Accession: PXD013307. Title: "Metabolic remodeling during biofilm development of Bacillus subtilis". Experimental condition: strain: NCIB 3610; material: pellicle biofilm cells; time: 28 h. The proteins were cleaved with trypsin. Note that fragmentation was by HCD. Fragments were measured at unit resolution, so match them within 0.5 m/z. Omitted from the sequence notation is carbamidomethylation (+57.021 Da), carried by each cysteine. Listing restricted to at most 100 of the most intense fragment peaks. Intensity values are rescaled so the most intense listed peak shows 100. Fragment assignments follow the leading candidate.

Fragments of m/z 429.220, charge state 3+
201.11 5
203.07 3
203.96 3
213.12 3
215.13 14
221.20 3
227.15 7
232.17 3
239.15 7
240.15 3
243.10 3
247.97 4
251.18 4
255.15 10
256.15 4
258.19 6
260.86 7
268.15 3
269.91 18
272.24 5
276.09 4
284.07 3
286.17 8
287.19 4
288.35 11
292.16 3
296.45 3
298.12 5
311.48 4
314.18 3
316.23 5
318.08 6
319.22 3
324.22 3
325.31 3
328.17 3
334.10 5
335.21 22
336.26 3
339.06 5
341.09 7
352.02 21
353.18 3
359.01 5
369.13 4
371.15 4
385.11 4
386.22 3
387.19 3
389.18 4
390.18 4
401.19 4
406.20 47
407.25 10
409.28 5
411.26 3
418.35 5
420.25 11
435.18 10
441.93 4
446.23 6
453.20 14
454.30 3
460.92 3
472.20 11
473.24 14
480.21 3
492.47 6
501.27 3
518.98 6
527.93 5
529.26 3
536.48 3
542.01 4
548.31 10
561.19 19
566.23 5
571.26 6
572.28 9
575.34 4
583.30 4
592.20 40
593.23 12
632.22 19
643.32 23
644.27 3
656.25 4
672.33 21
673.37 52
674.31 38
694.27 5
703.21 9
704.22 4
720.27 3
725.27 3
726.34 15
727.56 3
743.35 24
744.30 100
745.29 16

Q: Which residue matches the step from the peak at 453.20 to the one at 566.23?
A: The difference is 113.03, which corresponds to leucine or isoleucine (L/I), residue mass 113.08.

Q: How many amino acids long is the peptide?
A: Number of residues: 10.

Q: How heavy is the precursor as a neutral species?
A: Result 1284.638 Da; calc: (m/z − 1.00728) × 3.

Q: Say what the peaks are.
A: 335.21 = y2 +CR, 406.20 = y3 +A, 592.20 = y4 +W, 720.27 = y5 +Q, 215.13 = b2 +TI, 453.20 = b4 +HT, 566.23 = b5 +L, 694.27 = b6 +Q, 435.18 = b4-H2O, 548.31 = b5-H2O, 324.22 = a3, 407.25 = y3 M+1, 454.30 = b4 M+1, 593.23 = y4 M+1

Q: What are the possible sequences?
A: TIHTLQWACR
Chance of being right: 99%
Not ruled out: nothing close